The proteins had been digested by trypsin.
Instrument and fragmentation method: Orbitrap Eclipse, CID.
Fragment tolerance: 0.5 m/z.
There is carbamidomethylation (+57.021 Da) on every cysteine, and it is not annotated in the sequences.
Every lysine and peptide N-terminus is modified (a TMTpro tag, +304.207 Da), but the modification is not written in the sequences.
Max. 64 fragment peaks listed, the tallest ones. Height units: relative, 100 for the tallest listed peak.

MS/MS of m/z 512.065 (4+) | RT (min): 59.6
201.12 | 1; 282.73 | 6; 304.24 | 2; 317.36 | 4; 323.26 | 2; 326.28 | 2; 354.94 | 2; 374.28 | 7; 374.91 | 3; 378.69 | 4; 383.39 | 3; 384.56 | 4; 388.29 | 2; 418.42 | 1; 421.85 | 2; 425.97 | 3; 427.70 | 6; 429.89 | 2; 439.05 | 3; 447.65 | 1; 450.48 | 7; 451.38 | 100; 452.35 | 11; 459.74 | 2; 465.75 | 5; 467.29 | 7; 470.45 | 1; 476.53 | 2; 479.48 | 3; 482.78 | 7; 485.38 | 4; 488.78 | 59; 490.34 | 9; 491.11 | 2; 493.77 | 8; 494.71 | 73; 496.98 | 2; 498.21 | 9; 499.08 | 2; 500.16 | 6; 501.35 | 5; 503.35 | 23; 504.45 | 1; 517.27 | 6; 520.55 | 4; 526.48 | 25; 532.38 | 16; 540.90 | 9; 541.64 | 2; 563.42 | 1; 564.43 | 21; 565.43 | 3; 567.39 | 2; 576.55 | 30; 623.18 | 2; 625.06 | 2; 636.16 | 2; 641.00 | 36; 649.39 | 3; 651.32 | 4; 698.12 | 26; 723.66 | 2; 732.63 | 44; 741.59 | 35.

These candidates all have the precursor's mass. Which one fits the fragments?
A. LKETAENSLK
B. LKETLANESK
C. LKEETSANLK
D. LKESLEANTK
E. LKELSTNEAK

A
How many b and y ions match? 16 for A, 6 for B, 8 for C, 4 for D and 9 for E.

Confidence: 99%
Assignments: 451.38 y1 +K, 564.43 y2 +L, 651.32 y3 +S, 490.34 b3(2+) +LKE, 540.90 b4(2+) +T, 576.55 b5(2+) +A, 641.00 b6(2+) +E, 698.12 b7(2+) +N, 741.59 b8(2+) +S, 732.63 b8-H2O(2+), 452.35 y1 13C, 565.43 y2 13C